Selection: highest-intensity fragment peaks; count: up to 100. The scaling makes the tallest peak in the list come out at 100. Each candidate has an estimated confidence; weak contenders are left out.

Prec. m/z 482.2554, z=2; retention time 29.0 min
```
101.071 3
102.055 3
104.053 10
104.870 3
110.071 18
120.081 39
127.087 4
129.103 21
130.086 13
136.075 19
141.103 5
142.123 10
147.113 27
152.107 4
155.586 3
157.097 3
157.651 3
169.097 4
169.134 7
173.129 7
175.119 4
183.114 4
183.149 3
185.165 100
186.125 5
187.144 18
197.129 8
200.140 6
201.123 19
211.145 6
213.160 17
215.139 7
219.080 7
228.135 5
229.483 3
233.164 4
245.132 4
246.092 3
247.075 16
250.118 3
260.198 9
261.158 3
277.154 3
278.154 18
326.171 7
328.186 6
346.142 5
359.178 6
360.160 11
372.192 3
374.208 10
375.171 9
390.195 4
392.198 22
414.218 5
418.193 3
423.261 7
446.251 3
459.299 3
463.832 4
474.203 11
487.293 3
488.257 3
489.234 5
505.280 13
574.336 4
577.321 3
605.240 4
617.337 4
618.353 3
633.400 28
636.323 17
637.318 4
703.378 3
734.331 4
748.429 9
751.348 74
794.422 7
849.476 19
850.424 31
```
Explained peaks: 147.113 (y_1 +K), 278.154 (y_2 +M), 392.198 (y_3 +N), 505.280 (y_4 +L), 636.323 (y_5 +M), 751.348 (y_6 +D), 850.424 (y_7 +V), 213.160 (b_2 +IV), 328.186 (b_3 +D), 129.103 (y_1-18), 130.086 (y_1-17), 375.171 (y_3-17), 488.257 (y_4-17), 185.165 (a_2), 200.140 (internal LN-28), 219.080 (internal DM-28), 228.135 (internal LN), 245.132 (internal ML), 246.092 (internal NM), 247.075 (internal DM), 346.142 (internal VDM), 359.178 (internal MLN), 360.160 (internal DML), 474.203 (internal DMLN), 104.053 (imm M)
Call: IVDMLNMK
P(correct): 99%
Next best: n/a
Modifications: none | Chemical formula: C41H74N10O12S2 | Share of listed intensity explained: 54% | Cleavages seen: 7 of 7 | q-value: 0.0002 | Neutral mass: 962.496 Da

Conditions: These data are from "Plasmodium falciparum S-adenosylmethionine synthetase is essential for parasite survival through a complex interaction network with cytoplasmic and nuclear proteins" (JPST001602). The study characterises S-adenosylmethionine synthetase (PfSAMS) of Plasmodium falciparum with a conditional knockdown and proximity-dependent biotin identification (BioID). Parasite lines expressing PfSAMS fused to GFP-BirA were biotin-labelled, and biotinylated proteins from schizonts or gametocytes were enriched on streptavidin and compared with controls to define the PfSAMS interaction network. The sample: organism: Plasmodium falciparum; strain: NF54; extract: streptavidin pull-down of biotinylated proteins; method: nanoLC-MS/MS Orbitrap Exploris 480 DDA positive mode. Proteins were subjected to digestion with trypsin. For these spectra the fragmentation method was HCD.